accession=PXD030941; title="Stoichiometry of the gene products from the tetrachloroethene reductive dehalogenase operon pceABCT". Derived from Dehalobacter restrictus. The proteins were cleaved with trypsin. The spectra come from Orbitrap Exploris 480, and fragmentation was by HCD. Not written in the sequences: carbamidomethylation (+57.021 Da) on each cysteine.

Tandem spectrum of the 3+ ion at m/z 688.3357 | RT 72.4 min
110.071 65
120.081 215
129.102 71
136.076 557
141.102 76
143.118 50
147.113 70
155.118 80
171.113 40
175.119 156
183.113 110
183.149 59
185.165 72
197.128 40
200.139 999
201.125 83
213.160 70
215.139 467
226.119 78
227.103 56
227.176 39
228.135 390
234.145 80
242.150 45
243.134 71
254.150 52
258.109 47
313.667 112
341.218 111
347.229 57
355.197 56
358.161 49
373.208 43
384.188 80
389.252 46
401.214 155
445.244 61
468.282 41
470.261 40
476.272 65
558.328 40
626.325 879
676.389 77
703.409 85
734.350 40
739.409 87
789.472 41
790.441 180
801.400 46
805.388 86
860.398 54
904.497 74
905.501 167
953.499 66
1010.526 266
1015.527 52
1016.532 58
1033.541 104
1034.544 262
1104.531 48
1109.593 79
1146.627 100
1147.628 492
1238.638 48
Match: IWNLM(+15.99)DAVDSYIPQPER [90%]
Formula: C92H139N23O29S
Theoretical neutral mass: 2061.9830 Da
Error: +1.1 ppm
Backbone bonds with an ion: 6 of 16
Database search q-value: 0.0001
Protein: Elongation factor Tu (tuf, A0A857DGL7)
Neutral mass: 2061.985 Da
Order taken from the database: I1-A7, D9-Y11, P13-Q14, P15-E16
Interpreted peaks: y_5 626.33, Imm-Y 136.08, y_1 175.12, y_3 401.21, y_5²⁺ 313.67, y_6 739.41, y_3-NH3 384.19, b_7 860.40, y_9 1104.53
Probably mixed in: GTITIVIQEVGYSSNLITR (3+, m/z 688.72): b_4 373.21, y_3 389.25, y_6 703.41, y_7 790.44, y_8 953.50, y_9 1010.53, y_10 1109.59, y_11 1238.64